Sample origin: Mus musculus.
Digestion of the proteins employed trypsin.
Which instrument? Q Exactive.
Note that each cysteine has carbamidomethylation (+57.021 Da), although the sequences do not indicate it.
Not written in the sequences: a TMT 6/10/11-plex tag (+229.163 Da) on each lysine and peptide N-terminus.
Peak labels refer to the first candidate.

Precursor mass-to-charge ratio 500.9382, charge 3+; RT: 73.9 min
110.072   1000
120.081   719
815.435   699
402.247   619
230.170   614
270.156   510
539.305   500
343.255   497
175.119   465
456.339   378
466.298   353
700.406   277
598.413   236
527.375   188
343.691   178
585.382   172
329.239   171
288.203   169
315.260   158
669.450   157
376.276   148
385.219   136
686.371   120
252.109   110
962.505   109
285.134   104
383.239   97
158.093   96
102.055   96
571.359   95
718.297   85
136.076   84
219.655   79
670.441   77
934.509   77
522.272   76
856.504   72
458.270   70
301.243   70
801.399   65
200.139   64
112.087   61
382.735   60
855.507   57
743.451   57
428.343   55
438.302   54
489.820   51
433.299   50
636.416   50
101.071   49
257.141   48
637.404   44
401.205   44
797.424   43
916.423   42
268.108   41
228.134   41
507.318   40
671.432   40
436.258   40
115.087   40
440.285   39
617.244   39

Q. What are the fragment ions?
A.
| m/z | ion |
|---|---|
| 175.119 | y1 +R |
| 288.203 | y2 +L |
| 402.247 | y3 +N |
| 539.305 | y4 +H |
| 270.156 | y4^2 |
| 686.371 | y5 +F |
| 343.691 | y5^2 |
| 801.399 | y6 +D |
| 401.205 | y6^2 |
| 916.423 | y7 +D |
| 343.255 | b1 +L |
| 456.339 | b2 +I |
| 585.382 | b3 +E |
| 700.406 | b4 +D |
| 815.435 | b5 +D |
| 962.505 | b6 +F |
| 158.093 | y1-NH3 |
| 385.219 | y3-NH3 |
| 797.424 | b5-H2O |
| 315.260 | a1 |
| 428.343 | a2 |
| 934.509 | a6 |
| 200.139 | internal NL-CO |
| 228.134 | internal NL |
| 252.109 | internal HN |
| 257.141 | internal FH-CO |
| 285.134 | internal FH |
| 102.055 | imm. E |
| 110.072 | imm. H |
| 112.087 | imm. R-NH3 |
| 120.081 | imm. F |
| 230.170 | cleaved tag |

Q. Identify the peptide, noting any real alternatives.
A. {"LIEDDFHNLR": 0.99}

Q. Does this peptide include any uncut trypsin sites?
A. Zero missed sites.

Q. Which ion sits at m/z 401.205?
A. mz=401.205; ion=y6^2; description=the last 6 residues (DFHNLR), charge 2+

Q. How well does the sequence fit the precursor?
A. We calculate m/z 500.9385, so the error is -0.5 ppm.

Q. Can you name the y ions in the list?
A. y1, y2, y3, y4, y5, y6 and y7.